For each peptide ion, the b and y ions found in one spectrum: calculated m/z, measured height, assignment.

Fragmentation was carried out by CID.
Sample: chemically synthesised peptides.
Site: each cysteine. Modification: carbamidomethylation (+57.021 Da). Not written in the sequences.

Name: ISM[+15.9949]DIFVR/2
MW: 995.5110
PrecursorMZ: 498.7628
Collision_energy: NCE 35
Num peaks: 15
175.119 18 y1
201.123 26 b2
274.187 20 y2
348.159 6 b3
398.705 76 y6^2
421.256 99 y3
442.221 100 y7^2
463.186 26 b4
534.340 29 y4
576.270 26 b5
649.367 82 y5
723.338 9 b6
796.402 100 y6
822.407 15 b7
883.434 77 y7

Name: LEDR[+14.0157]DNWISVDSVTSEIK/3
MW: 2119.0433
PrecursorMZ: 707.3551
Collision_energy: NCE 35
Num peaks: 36
243.134 1 b2
260.197 5 y2
358.161 1 b3
389.239 5 y3
472.217 13 b7^2
476.271 28 y4
489.261 4 y9^2
528.759 52 b8^2
532.777 7 y10^2
572.275 17 b9^2
577.319 47 y5
589.319 8 y11^2
621.809 14 b10^2
643.305 7 b5
676.388 23 y6
679.323 32 b11^2
682.359 4 y12^2
722.839 11 b12^2
739.380 1 y13^2
757.348 5 b6
763.420 52 y7
772.373 12 b13^2
822.897 20 b14^2
866.413 8 b15^2
878.447 69 y8
881.952 2 y15^2
930.934 8 b16^2
939.466 3 y16^2
943.427 27 b7
977.515 21 y9
987.476 40 b17^2
1056.511 17 b8
1064.547 100 y10
1143.543 4 b9
1177.631 4 y11
1242.611 2 b10

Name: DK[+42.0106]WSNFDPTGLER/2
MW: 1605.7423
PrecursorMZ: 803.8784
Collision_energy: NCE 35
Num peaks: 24
286.140 21 b2
304.162 12 y2
417.246 4 y3
472.219 38 b3
474.267 14 y4
559.251 10 b4
575.315 4 y5
652.301 3 b11^2
661.312 14 y11^2
672.367 100 y6
673.294 27 b5
746.365 5 y12^2
787.394 77 y7
820.362 40 b6
934.463 38 y8
935.389 50 b7
1032.442 1 b8
1048.506 27 y9
1133.490 6 b9
1135.538 66 y10
1190.511 3 b10
1303.595 19 b11
1321.617 51 y11
1432.638 8 b12

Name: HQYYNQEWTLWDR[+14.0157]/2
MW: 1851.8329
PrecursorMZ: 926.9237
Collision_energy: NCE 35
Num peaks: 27
266.125 6 b2
304.162 2 y2
429.188 5 b3
490.241 15 y3
574.280 1 y8^2
575.241 2 b8^2
592.251 7 b4
603.325 12 y4
625.765 1 b9^2
704.373 24 y5
706.294 8 b5
832.860 2 b12^2
834.353 9 b6
858.394 13 y12^2
890.452 29 y6
963.396 12 b7
1019.495 26 y7
1147.553 18 y8
1149.475 6 b8
1250.522 6 b9
1261.596 27 y9
1363.607 11 b10
1424.659 45 y10
1549.686 4 b11
1587.723 100 y11
1664.713 11 b12
1715.781 8 y12

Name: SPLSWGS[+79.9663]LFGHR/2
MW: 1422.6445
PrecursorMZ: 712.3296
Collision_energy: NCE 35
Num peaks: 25
298.176 12 b3
312.178 7 y2
369.199 20 y3
385.208 18 b4
398.679 2 y6^2
427.189 5 y7^2
516.268 27 y4
520.229 8 y8^2
563.745 25 y9^2
571.287 74 b5
620.287 100 y10^2
625.274 7 b11^2
628.309 10 b6
629.352 22 y5
668.814 22 y11^2
795.307 8 b7
796.350 8 y6
853.372 18 y7
908.391 2 b8
1039.451 24 y8
1055.460 1 b9
1112.481 4 b10
1126.483 27 y9
1239.567 5 y10
1249.540 5 b11

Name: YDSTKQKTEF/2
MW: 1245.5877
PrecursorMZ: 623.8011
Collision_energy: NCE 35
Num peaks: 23
279.098 25 b2
295.129 3 y2
362.169 2 b6^2
366.130 5 b3
390.716 4 y6^2
396.177 6 y3
426.217 2 b7^2
441.240 8 y7^2
467.177 9 b4
476.740 6 b8^2
484.756 89 y8^2
524.271 26 y4
541.262 100 b9^2
542.269 34 y9^2
595.272 6 b5
652.330 13 y5
723.331 11 b6
780.425 17 y6
851.426 30 b7
881.473 11 y7
952.473 8 b8
968.505 17 y8
1081.516 3 b9

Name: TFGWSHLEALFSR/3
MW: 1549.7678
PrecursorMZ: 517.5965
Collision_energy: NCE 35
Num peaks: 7
249.123 6 b2
409.219 2 y3
530.283 4 y9^2
593.341 1 y5
623.322 3 y10^2
651.833 100 y11^2
725.367 3 y12^2